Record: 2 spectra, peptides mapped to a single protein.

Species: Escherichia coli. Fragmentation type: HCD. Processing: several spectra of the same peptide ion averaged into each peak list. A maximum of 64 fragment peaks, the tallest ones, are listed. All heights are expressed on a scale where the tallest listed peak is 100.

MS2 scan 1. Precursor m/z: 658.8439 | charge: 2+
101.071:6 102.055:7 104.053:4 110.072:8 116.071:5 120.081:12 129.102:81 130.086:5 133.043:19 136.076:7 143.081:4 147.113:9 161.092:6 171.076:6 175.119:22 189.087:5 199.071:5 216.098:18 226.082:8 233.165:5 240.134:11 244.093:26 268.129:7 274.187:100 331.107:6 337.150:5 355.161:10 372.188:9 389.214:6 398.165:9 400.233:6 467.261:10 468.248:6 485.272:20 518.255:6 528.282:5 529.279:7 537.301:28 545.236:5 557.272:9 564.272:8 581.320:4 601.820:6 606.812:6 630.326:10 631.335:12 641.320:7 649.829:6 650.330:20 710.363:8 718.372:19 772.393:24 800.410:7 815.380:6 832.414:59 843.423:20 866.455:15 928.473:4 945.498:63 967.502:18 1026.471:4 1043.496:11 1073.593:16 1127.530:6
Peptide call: NEKLNSLEDVR 99%
Identified fragments: 102.06 is immonium E, 175.12 is y1, 216.10 is a2, 226.08 is b2-H2O, 244.09 is b2, 274.19 is y2, 355.16 is b3-NH3, 372.19 is b3, 389.21 is y3, 467.26 is b4-H2O, 468.25 is b4-NH3, 485.27 is b4, 518.26 is y4, 537.30 is y9²⁺, 601.82 is y10²⁺, 631.34 is y5, 650.33 is precursor-NH3²⁺, 718.37 is y6, 815.38 is y7-NH3, 832.41 is y7, 928.47 is b8, 945.50 is y8, 1026.47 is b9-NH3, 1043.50 is b9, 1073.59 is y9

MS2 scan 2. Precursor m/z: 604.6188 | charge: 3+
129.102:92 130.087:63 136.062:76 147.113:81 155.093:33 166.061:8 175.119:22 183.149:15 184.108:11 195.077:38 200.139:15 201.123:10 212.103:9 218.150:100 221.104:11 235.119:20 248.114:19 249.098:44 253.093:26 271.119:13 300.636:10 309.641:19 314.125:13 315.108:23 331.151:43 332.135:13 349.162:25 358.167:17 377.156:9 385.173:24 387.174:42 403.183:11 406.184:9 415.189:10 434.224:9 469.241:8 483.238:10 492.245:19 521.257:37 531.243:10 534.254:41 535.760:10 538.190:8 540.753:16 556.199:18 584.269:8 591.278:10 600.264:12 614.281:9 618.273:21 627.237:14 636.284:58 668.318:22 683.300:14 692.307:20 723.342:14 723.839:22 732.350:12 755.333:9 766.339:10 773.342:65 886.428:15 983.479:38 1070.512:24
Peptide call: NPHQHQSPLHDSSEAK 99%
Identified fragments: 129.10 is y1-H2O, 130.09 is y1-NH3, 147.11 is y1, 184.11 is a2, 195.08 is b2-NH3, 200.14 is y2-H2O, 201.12 is y2-NH3, 212.10 is b2, 218.15 is y2, 235.12 is internal-PH, 253.09 is internal-HD, 309.64 is y6-H2O²⁺, 331.15 is b3-H2O, 332.14 is b3-NH3, 349.16 is b3, 387.17 is y7²⁺, 403.18 is internal-HQH, 406.18 is b7-H2O²⁺, 415.19 is b7²⁺, 434.22 is y4, 483.24 is y9-H2O²⁺, 492.25 is y9²⁺, 521.26 is y5, 531.24 is internal-HQHQ, 534.25 is y14³⁺, 535.76 is y10²⁺, 591.28 is y11-NH3²⁺, 614.28 is b5, 618.27 is y6-H2O, 636.28 is y6, 668.32 is y12²⁺, 723.34 is y13-H2O²⁺, 723.84 is y13-NH3²⁺, 732.35 is y13²⁺, 755.33 is y7-H2O, 773.34 is y7, 886.43 is y8, 983.48 is y9, 1070.51 is y10

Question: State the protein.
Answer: Catalase HPII (katE, P21179).

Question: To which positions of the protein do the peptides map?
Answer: NPHQHQSPLHDSSEAK (8-23), NEKLNSLEDVR (62-72).

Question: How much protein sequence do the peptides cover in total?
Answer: Coverage: 27 of 753 residues, 4%.